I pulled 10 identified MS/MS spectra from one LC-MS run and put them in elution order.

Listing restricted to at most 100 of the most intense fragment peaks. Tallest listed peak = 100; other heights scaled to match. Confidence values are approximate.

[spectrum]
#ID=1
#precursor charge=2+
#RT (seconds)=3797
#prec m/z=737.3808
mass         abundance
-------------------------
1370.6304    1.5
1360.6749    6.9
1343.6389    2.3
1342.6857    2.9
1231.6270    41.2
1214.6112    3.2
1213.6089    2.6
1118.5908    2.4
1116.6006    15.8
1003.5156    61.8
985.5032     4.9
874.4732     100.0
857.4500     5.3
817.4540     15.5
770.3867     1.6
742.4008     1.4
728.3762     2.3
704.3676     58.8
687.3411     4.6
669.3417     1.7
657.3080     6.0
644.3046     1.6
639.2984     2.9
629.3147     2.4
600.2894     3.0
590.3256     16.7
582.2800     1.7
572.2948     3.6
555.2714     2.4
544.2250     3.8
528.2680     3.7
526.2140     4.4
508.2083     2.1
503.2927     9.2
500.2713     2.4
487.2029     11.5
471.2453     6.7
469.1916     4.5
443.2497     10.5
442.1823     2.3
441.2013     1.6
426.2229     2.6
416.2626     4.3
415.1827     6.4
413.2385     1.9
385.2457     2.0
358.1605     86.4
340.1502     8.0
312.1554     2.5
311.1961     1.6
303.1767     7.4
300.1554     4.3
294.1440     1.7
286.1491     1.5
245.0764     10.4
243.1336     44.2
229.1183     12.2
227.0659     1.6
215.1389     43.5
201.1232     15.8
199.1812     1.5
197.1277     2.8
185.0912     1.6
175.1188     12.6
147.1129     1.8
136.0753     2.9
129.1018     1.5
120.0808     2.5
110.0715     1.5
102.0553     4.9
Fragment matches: 175.1188 is y(1)+ +R, 303.1767 is y(2)+ +Q, 416.2626 is y(3)+ +L, 503.2927 is y(4)+ +S, 590.3256 is y(5)+ +S, 704.3676 is y(6)+ +N, 817.4540 is y(7)+ +I, 874.4732 is y(8)+ +G, 1003.5156 is y(9)+ +E, 1116.6006 is y(10)+ +L, 1231.6270 is y(11)+ +D, 1360.6749 is y(12)+ +E, 243.1336 is b(2)+ +IE, 358.1605 is b(3)+ +D, 471.2453 is b(4)+ +L, 600.2894 is b(5)+ +E, 657.3080 is b(6)+ +G, 770.3867 is b(7)+ +I, 286.1491 is y(2)-NH3+, 687.3411 is y(6)-NH3+, 857.4500 is y(8)-NH3+, 985.5032 is y(9)-H2O+, 1213.6089 is y(11)-H2O+, 1214.6112 is y(11)-NH3+, 1343.6389 is y(12)-NH3+, 340.1502 is b(3)-H2O+, 582.2800 is b(5)-H2O+, 639.2984 is b(6)-H2O+, 215.1389 is a(2)+, 443.2497 is a(4)+, 572.2948 is a(5)+, 629.3147 is a(6)+, 742.4008 is a(7)+, 728.3762 is parent-H2O++, 201.1232 is int SL, 227.0659 is int ED-H2O, 229.1183 is int DL, 245.0764 is int ED, 300.1554 is int LEG, 413.2385 is int LEGI, 415.1827 is int DLEG, 487.2029 is int EDLE, 102.0553 is imm(E)
Candidates, best first:
  IEDLEGINSSLQR 99%
Modified residues: none
Matched intensity: 91%
From protein: Axoneme-associated protein GASP-180 (GL50803_0016745, A8BBT5)
Neutral mass: 1472.747 Da

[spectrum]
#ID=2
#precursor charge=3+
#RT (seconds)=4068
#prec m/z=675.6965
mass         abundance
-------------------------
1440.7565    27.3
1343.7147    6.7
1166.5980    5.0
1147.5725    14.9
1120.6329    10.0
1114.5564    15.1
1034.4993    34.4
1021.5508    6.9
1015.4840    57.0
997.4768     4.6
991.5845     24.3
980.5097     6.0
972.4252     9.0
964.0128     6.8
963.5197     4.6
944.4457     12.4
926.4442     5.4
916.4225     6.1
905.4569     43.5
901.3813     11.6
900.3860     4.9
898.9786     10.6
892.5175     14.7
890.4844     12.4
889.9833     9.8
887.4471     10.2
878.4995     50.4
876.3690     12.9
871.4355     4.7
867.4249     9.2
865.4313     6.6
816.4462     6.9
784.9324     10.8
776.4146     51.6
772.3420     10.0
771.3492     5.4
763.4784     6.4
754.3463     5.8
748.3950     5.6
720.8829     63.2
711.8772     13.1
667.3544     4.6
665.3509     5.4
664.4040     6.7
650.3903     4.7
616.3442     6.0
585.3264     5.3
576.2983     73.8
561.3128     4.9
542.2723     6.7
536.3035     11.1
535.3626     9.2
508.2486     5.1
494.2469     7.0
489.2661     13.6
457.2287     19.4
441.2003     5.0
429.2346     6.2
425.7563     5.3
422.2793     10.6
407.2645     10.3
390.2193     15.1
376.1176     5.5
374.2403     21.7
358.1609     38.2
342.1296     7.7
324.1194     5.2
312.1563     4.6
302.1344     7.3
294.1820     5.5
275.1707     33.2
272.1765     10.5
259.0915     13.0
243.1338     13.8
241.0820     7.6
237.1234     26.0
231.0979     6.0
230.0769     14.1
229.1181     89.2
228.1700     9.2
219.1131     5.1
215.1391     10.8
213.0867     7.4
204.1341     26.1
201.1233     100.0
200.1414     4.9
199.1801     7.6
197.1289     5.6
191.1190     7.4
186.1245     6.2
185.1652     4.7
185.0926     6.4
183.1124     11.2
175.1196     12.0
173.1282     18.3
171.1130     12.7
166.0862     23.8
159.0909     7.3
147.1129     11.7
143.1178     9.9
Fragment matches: 147.1129 is y(1)+ +K, 204.1341 is y(2)+ +G, 275.1707 is y(3)+ +A, 374.2403 is y(4)+ +V, 489.2661 is y(5)+ +D, 576.2983 is y(6)+ +S, 776.4146 is y(8)+ +TV, 905.4569 is y(9)+ +E, 1034.4993 is y(10)+ +E, 1343.7147 is y(13)+ +PVI, 1440.7565 is y(14)+ +P, 720.8829 is y(14)++, 784.9324 is y(15)++ +K, 898.9786 is y(17)++ +EV, 229.1181 is b(2)+ +VE, 358.1609 is b(3)+ +E, 457.2287 is b(4)+ +V, 585.3264 is b(5)+ +K, 390.2193 is b(7)++ +PP, 878.4995 is b(8)+ +V, 991.5845 is b(9)+ +I, 1120.6329 is b(10)+ +E, 186.1245 is y(2)-H2O+, 887.4471 is y(9)-H2O+, 711.8772 is y(14)-H2O++, 889.9833 is y(17)-H2O++, 665.3509 is b(6)-NH3+, 667.3544 is b(12)-NH3++, 201.1233 is a(2)+, 429.2346 is a(4)+, 143.1178 is int VA-CO, 171.1130 is int VA, 197.1289 is int PV, 213.0867 is int ET-H2O, 215.1391 is int IE-CO, 228.1700 is int VK, 231.0979 is int ET, 241.0820 is int EE-H2O, 243.1338 is int IE, 259.0915 is int EE, 294.1820 is int PPV, 302.1344 is int VSD, 407.2645 is int PPVI, 422.2793 is int VKPP, 890.4844 is y(17)-H2O++ M+1
Candidates, best first:
  VEEVKPPVIEETVSDVAGK 99%
Modified residues: none
Matched intensity: 66%
From protein: Uncharacterized protein (GL50803_008528, A8BKM6)
Neutral mass: 2024.068 Da

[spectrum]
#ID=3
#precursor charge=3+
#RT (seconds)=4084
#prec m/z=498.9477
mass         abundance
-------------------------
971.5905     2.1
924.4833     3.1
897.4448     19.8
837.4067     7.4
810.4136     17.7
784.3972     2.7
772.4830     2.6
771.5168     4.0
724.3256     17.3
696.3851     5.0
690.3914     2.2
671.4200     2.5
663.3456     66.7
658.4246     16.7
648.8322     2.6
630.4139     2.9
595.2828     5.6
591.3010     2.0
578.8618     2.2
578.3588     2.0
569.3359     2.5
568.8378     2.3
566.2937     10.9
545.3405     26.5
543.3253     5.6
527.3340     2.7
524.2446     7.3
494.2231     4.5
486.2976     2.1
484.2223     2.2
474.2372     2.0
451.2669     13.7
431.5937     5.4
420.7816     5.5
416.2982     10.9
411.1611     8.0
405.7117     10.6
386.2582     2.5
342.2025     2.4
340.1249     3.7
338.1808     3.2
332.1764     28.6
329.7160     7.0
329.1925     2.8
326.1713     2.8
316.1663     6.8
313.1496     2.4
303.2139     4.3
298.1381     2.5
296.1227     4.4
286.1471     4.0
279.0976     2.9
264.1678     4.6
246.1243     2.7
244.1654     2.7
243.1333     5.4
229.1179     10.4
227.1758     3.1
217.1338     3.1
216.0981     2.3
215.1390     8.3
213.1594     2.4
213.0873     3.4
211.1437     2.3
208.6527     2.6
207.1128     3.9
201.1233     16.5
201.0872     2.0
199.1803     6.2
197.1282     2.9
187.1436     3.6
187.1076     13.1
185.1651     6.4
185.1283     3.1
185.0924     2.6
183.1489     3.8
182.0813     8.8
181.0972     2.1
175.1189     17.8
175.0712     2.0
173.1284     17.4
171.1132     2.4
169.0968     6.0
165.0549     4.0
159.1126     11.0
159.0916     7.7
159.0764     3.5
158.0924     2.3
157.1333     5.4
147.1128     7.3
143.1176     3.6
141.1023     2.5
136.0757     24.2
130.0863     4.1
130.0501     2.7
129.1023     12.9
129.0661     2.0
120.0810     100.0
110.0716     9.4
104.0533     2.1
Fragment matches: 175.1189 is y(1)+ +R, 303.2139 is y(2)+ +K, 416.2982 is y(3)+ +I, 208.6527 is y(3)++, 545.3405 is y(4)+ +E, 658.4246 is y(5)+ +L, 329.7160 is y(5)++, 386.2582 is y(6)++ +L, 971.5905 is y(8)+ +AE, 486.2976 is y(8)++, 578.3588 is y(10)++ +AI, 431.5937 is y(11)+++ +H, 340.1249 is b(3)+ +DSH, 411.1611 is b(4)+ +A, 524.2446 is b(5)+ +I, 595.2828 is b(6)+ +A, 724.3256 is b(7)+ +E, 837.4067 is b(8)+ +L, 158.0924 is y(1)-NH3+, 527.3340 is y(4)-H2O+, 264.1678 is y(4)-H2O++, 175.0712 is a(2)+, 110.0716 is imm(H), 578.8618 is y(10)++ M+1
Candidates, best first:
  DSHAIAELLEIKR 99%
Modified residues: none
Matched intensity: 22%
From protein: Alpha-1,4 glucan phosphorylase (GL50803_006226, E2RTR2)
Neutral mass: 1493.821 Da

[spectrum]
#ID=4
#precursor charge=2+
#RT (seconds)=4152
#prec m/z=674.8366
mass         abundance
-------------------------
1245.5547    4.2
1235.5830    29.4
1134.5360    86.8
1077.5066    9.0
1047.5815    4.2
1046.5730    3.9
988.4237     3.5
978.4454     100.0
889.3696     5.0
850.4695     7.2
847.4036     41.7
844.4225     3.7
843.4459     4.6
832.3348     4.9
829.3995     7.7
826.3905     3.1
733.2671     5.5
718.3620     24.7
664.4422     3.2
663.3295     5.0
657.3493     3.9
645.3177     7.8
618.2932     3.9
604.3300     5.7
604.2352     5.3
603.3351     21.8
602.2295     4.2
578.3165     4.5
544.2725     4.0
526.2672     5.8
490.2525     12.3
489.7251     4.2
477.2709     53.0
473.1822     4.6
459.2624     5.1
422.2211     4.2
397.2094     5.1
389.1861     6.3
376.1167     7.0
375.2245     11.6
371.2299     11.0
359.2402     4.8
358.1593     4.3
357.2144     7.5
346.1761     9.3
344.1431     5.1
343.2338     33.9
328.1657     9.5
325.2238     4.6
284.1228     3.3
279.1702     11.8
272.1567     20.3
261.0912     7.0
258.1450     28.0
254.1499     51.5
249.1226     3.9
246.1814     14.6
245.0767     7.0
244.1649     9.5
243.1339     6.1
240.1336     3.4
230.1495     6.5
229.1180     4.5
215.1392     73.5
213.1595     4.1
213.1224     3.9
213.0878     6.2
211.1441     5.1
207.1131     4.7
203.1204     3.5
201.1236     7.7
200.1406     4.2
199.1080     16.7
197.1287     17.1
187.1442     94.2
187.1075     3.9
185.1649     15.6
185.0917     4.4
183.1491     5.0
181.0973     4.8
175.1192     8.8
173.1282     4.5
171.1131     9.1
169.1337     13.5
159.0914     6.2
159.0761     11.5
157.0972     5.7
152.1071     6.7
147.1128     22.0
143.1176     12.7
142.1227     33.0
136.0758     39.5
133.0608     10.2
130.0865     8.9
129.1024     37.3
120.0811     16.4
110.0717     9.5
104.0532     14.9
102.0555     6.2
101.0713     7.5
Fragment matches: 147.1128 is y(1)+ +K, 246.1814 is y(2)+ +V, 375.2245 is y(3)+ +E, 490.2525 is y(4)+ +D, 603.3351 is y(5)+ +L, 718.3620 is y(6)+ +D, 847.4036 is y(7)+ +E, 978.4454 is y(8)+ +M, 489.7251 is y(8)++, 1077.5066 is y(9)+ +V, 1134.5360 is y(10)+ +G, 1235.5830 is y(11)+ +T, 618.2932 is y(11)++, 215.1392 is b(2)+ +IT, 371.2299 is b(4)+ +GV, 129.1024 is y(1)-H2O+, 130.0865 is y(1)-NH3+, 357.2144 is y(3)-H2O+, 829.3995 is y(7)-H2O+, 197.1287 is b(2)-H2O+, 254.1499 is b(3)-H2O+, 187.1442 is a(2)+, 244.1649 is a(3)+, 343.2338 is a(4)+, 157.0972 is int GV, 159.0761 is int TG, 201.1236 is int DL-CO, 229.1180 is int DL, 240.1336 is int TGV-H2O, 245.0767 is int ED, 258.1450 is int TGV, 261.0912 is int ME, 344.1431 is int DLD, 358.1593 is int EDL, 376.1167 is int MED, 389.1861 is int TGVM, 102.0555 is imm(E), 104.0532 is imm(M)
Candidates, best first:
  ITGVMEDLDEVK 99%
Modified residues: none
Matched intensity: 63%
From protein: Ankyrin repeat protein 1 (GL50803_0017585, A8B4Q4)
Neutral mass: 1347.659 Da

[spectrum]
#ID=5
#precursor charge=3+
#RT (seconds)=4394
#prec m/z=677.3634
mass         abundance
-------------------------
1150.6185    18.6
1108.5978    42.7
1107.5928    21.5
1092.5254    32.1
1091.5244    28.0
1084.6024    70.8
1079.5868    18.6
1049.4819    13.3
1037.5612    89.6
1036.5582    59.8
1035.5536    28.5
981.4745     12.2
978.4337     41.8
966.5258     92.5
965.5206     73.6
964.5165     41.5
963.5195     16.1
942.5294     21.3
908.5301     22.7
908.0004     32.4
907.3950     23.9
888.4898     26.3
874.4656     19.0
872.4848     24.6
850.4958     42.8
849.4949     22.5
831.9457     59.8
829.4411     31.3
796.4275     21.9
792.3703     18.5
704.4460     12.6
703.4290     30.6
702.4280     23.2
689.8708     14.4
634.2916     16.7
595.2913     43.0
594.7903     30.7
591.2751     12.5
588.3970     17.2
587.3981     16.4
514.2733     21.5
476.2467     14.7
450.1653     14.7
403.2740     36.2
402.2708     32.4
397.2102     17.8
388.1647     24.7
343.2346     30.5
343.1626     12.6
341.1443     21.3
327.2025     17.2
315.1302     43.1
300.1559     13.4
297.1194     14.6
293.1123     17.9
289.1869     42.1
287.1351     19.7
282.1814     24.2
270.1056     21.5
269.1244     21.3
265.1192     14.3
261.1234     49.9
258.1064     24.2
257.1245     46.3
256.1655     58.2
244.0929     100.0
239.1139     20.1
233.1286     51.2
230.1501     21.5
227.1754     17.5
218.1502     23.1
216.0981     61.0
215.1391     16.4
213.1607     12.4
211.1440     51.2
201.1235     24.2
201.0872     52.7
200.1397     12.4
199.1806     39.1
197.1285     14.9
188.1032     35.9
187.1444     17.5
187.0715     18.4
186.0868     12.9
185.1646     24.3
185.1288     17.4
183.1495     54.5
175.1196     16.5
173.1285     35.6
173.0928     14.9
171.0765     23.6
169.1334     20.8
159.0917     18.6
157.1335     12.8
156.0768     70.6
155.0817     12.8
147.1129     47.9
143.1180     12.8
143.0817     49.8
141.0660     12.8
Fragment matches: 147.1129 is y(1)+ +K, 476.2467 is y(4)+ +NSQ, 874.4656 is y(8)+, 1084.6024 is y(10)+ +PL, 872.4848 is y(16)++, 908.0004 is y(17)++ +A, 216.0981 is b(2)+ +NT, 287.1351 is b(3)+ +A, 173.0928 is y(3)-NH3++, 269.1244 is b(3)-H2O+, 270.1056 is b(3)-NH3+, 188.1032 is a(2)+
Candidates, best first:
  NTADTTLTKPLADLVNSQK 90%
Modified residues: none
Matched intensity: 13%
From protein: Uncharacterized protein (GL50803_0093002, A8BHX3)
Neutral mass: 2029.068 Da

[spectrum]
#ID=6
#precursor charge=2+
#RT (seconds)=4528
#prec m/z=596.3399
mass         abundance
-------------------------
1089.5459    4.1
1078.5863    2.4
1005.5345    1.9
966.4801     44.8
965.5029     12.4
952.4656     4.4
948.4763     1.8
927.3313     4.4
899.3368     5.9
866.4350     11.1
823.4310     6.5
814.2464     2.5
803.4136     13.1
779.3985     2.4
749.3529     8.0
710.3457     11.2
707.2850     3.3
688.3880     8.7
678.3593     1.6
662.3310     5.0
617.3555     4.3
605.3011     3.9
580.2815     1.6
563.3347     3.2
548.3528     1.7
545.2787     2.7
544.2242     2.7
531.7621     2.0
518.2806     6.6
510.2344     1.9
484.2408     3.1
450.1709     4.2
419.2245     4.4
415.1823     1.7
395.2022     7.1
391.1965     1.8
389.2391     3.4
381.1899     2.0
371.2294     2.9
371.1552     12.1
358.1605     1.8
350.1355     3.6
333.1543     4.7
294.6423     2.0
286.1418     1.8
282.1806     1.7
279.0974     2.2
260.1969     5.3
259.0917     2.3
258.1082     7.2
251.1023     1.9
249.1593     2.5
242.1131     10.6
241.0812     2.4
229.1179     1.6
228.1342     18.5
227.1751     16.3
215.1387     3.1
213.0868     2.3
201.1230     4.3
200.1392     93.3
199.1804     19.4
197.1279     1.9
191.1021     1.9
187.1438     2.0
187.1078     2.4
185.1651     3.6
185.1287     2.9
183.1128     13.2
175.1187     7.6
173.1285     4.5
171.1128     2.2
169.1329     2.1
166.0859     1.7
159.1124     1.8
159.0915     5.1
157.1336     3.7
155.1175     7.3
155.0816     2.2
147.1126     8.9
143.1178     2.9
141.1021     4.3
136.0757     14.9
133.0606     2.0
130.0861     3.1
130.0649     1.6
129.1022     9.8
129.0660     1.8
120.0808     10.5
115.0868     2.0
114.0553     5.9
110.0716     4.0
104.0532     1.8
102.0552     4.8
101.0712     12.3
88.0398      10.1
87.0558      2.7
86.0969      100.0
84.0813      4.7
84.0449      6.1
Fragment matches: 175.1187 is y(1)+ +R, 563.3347 is y(4)+ +IFQ, 678.3593 is y(5)+ +D, 779.3985 is y(6)+ +T, 866.4350 is y(7)+ +S, 965.5029 is y(8)+ +V, 1078.5863 is y(9)+ +L, 227.1751 is b(2)+ +IL, 948.4763 is y(8)-NH3+, 199.1804 is a(2)+, 84.0449 is imm(Q-NH3), 86.0969 is imm(L/I), 88.0398 is imm(D), 101.0712 is imm(Q), 120.0808 is imm(F)
Candidates, best first:
  ILVSTDIFQR 99%
Modified residues: none
Matched intensity: 30%
From protein: ATP-dependent RNA helicase p47 (GL50803_0016376, A0A644F7Y3)
Neutral mass: 1190.665 Da

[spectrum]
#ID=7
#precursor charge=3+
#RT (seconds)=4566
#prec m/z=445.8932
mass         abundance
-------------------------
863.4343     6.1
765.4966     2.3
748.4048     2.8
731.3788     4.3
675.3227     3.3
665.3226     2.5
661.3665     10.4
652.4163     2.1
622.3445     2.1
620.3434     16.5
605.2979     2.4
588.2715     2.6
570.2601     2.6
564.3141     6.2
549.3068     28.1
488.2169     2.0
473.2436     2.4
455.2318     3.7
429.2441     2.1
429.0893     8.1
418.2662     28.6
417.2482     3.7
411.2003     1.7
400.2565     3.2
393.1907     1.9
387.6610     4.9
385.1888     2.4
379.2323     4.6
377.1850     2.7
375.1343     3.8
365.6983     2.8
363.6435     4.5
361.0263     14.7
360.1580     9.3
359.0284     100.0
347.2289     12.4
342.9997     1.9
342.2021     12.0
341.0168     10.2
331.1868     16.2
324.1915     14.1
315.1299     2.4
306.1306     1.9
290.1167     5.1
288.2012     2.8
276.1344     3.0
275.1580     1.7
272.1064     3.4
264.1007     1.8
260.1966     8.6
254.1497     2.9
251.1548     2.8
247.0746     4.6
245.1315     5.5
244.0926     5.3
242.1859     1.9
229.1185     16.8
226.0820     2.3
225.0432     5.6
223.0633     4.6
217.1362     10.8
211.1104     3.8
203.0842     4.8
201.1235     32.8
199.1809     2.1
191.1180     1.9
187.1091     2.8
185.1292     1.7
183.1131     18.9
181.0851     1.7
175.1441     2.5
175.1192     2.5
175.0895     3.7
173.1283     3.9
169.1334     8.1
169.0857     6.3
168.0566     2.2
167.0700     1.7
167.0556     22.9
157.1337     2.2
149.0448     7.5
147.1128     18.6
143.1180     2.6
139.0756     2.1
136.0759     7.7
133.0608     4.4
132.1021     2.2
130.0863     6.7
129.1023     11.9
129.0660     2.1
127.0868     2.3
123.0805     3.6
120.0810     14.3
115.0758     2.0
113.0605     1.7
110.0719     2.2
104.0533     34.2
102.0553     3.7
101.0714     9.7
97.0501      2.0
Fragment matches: 147.1128 is y(1)+ +K, 260.1966 is y(2)+ +L, 347.2289 is y(3)+ +S, 418.2662 is y(4)+ +A, 549.3068 is y(5)+ +M, 275.1580 is y(5)++, 620.3434 is y(6)+ +A, 748.4048 is y(7)+ +Q, 863.4343 is y(8)+ +D, 229.1185 is b(2)+ +EV, 342.2021 is b(3)+ +L, 473.2436 is b(4)+ +M, 588.2715 is b(5)+ +D, 129.1023 is y(1)-H2O+, 130.0863 is y(1)-NH3+, 242.1859 is y(2)-H2O+, 400.2565 is y(4)-H2O+, 731.3788 is y(7)-NH3+, 365.6983 is y(7)-H2O++, 211.1104 is b(2)-H2O+, 324.1915 is b(3)-H2O+, 455.2318 is b(4)-H2O+, 570.2601 is b(5)-H2O+, 102.0553 is a(1)+, 201.1235 is a(2)+, 272.1064 is int MAS-H2O, 290.1167 is int MAS, 315.1299 is int DQA, 360.1580 is int LMD, 375.1343 is int MDQ, 488.2169 is int LMDQ, 101.0714 is imm(Q), 104.0533 is imm(M)
Candidates, best first:
  EVLMDQAMASLK 99%
Modified residues: none
Matched intensity: 44%
From protein: Arginine deiminase (GL50803_00112103, E2RU36)
Neutral mass: 1334.658 Da

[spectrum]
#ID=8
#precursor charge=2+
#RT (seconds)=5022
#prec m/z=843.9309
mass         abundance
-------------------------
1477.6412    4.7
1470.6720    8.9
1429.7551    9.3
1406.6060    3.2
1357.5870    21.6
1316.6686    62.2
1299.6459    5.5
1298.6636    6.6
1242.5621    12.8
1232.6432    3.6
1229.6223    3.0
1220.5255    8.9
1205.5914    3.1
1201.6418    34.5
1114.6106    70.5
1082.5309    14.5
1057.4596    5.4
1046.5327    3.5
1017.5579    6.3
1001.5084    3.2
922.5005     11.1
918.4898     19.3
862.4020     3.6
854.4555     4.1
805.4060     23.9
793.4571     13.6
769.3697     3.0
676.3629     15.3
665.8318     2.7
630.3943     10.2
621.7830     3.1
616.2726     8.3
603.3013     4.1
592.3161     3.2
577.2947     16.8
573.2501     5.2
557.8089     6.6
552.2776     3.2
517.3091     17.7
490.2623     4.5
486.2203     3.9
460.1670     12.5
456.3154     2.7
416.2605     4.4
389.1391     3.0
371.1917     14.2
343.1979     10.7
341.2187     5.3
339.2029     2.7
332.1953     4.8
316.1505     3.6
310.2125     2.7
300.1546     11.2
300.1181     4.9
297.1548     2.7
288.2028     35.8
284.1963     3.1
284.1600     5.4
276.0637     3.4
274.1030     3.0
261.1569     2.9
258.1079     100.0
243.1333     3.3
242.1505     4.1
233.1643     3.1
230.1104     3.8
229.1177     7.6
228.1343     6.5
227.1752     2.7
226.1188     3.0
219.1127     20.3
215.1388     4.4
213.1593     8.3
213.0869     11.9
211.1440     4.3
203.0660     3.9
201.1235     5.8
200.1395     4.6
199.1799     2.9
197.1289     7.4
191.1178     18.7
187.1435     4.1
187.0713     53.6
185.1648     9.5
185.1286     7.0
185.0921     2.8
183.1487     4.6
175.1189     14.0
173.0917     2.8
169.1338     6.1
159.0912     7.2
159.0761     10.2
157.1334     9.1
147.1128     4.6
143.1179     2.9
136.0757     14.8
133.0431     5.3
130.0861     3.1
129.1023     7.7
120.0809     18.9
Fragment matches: 175.1189 is y(1)+ +R, 288.2028 is y(2)+ +L, 490.2623 is y(4)+ +SD, 577.2947 is y(5)+ +S, 676.3629 is y(6)+ +V, 805.4060 is y(7)+ +E, 918.4898 is y(8)+ +I, 1017.5579 is y(9)+ +V, 1114.6106 is y(10)+ +P, 557.8089 is y(10)++, 1201.6418 is y(11)+ +S, 1316.6686 is y(12)+ +D, 1429.7551 is y(13)+ +I, 187.0713 is b(2)+ +DA, 258.1079 is b(3)+ +A, 371.1917 is b(4)+ +I, 486.2203 is b(5)+ +D, 573.2501 is b(6)+ +S, 769.3697 is b(8)+ +PV, 592.3161 is y(11)-H2O++, 1298.6636 is y(12)-H2O+, 1299.6459 is y(12)-NH3+, 159.0761 is a(2)+, 230.1104 is a(3)+, 343.1979 is a(4)+, 157.1334 is int AI-CO, 169.1338 is int PV-CO, 185.0921 is int SP, 185.1286 is int AI, 185.1648 is int VI-CO, 197.1289 is int PV, 201.1235 is int ID-CO, 203.0660 is int DS, 213.1593 is int VI, 215.1388 is int IE-CO, 229.1177 is int ID, 243.1333 is int IE, 284.1600 is int SPV, 300.1181 is int DSP, 300.1546 is int AID, 310.2125 is int PVI, 316.1505 is int IDS
Candidates, best first:
  DAAIDSPVIEVSSDLR 99%
Modified residues: none
Matched intensity: 62%
From protein: La ribonucleoprotein (GL50803_009803, A8BQV2)
Neutral mass: 1685.847 Da

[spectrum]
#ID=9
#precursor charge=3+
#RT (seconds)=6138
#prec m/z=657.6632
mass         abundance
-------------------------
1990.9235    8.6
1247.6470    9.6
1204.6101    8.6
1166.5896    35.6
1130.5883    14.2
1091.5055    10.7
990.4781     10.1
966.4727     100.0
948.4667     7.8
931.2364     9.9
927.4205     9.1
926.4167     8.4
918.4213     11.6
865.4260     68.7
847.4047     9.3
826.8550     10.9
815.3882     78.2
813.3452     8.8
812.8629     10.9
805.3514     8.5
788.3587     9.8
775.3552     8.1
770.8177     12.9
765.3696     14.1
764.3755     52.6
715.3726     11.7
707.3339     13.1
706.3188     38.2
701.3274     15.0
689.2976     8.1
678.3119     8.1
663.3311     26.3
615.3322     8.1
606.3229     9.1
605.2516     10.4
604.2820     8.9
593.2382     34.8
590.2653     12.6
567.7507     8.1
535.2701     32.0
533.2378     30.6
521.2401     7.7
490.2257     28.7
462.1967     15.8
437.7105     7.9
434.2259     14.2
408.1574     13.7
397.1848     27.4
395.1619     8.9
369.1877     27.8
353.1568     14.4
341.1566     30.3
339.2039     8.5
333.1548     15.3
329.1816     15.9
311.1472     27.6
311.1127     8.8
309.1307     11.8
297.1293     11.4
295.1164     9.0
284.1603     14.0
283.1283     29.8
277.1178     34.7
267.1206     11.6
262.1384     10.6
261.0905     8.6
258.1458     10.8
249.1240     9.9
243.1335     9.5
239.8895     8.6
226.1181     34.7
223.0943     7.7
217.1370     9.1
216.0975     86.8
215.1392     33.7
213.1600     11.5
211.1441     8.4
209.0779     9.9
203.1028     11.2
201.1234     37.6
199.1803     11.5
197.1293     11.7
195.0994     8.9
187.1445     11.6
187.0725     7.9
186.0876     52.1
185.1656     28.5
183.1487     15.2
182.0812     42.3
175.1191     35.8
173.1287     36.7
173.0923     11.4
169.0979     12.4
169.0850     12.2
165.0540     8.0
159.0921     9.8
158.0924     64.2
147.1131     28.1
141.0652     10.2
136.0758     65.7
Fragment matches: 147.1131 is y(1)+ +K, 262.1384 is y(2)+ +D, 434.2259 is y(4)+ +TA, 535.2701 is y(5)+ +T, 663.3311 is y(6)+ +Q, 764.3755 is y(7)+ +T, 865.4260 is y(8)+ +T, 966.4727 is y(9)+ +T, 1166.5896 is y(11)+ +SI, 186.0876 is b(2)+ +NA, 333.1548 is b(3)+ +F, 462.1967 is b(4)+ +E, 593.2382 is b(5)+ +M, 706.3188 is b(6)+ +I, 847.4047 is y(8)-H2O+, 948.4667 is y(9)-H2O+, 1247.6470 is y(12)-H2O+, 689.2976 is b(6)-NH3+, 788.3587 is b(7)-NH3+, 158.0924 is a(2)+, 408.1574 is int FEM, 521.2401 is int FEMI
Candidates, best first:
  NAFEMIVSITTTQTTADK 99%
Modified residues: none
Matched intensity: 33%
From protein: Bip (GL50803_0017121, A0A644F4P9)
Neutral mass: 1969.968 Da
Probable co-eluting peptide: TNIPLPQLFQPLDAEDR/3 at m/z 656.35, with 175.1191 is y(1)+, 216.0975 is b(2)+, 329.1816 is b(3)+, 490.2257 is y(4)+, 605.2516 is y(5)+, 815.3882 is y(7)+

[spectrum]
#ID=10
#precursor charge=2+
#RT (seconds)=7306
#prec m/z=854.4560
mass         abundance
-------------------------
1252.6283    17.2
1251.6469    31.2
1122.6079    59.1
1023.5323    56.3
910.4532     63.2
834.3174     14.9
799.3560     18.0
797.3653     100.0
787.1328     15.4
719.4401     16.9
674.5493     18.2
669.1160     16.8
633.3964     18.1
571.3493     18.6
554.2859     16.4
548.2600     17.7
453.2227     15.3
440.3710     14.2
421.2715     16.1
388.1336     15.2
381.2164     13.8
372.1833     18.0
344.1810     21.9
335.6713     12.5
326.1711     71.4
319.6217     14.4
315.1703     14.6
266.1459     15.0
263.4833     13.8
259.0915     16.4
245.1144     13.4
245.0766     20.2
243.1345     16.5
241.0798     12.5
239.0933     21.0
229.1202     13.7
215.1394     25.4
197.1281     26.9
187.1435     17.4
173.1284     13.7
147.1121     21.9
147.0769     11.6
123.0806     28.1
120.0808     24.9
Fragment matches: 147.1121 is y(1)+ +K, 381.2164 is y(3)+ +SF, 797.3653 is y(7)+, 910.4532 is y(8)+ +L, 1023.5323 is y(9)+ +L, 1122.6079 is y(10)+ +V, 1251.6469 is y(11)+ +E, 215.1394 is b(2)+ +IT, 344.1810 is b(3)+ +E, 197.1281 is b(2)-H2O+, 326.1711 is b(3)-H2O+, 187.1435 is a(2)+, 229.1202 is int EV, 243.1345 is int EL, 120.0808 is imm(F)
Candidates, best first:
  ITELEVLLSEAESFK 99%
Modified residues: none
Matched intensity: 54%
From protein: Spindle pole protein (GL50803_0021444, A8BED1)
Neutral mass: 1706.897 Da

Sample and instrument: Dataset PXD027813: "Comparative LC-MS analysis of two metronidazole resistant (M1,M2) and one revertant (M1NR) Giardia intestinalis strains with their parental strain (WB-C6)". The sample material stems from Giardia lamblia ATCC 50803. Sample conditions: material: trophozoite cells; medium: TYI-S-33; strain: WB-C6; genotype: parental, metronidazole sensitive. Digest: trypsin. Instrument and fragmentation method: Q Exactive Plus, HCD.